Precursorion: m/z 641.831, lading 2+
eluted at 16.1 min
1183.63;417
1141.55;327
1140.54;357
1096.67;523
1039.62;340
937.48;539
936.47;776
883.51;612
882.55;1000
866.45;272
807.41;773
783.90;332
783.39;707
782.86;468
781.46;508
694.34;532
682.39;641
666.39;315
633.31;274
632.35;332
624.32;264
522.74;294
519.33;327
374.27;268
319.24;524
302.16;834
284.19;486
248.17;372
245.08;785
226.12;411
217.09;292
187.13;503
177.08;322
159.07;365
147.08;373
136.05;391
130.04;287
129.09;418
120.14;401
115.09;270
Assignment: VSDVTVYAEATK
Est. probability: 99%
PTMs: none
Molecular formula: C56H91N13O21
Monoisotopic mass: 1281.6452 Da
Cleavages seen: 10 of 11
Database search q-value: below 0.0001
Peaks accounted for: [(129.09, "y1-H2O"), (136.05, "imm Y"), (147.08, "y1"), (159.07, "a2"), (187.13, "b2"), (248.17, "y2"), (284.19, "b3-H2O"), (302.16, "b3"), (319.24, "y3"), (519.33, "y5"), (632.35, "precursor-H2O 2+"), (682.39, "y6"), (781.46, "y7"), (882.55, "y8"), (883.51, "y8 13C"), (1096.67, "y10"), (1183.63, "y11")]

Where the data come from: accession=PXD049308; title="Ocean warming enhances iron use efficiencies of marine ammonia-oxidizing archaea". Organism: Nitrosopumilus maritimus SCM1. Sample conditions: strain: SCM1; material: whole cells; medium: trace metal clean medium with 1 mM ammonia. Cleavage enzyme: trypsin. The mass spectrometer used for acquisition was Orbitrap Fusion. Low-resolution MS/MS; allow 0.5 m/z on fragment masses.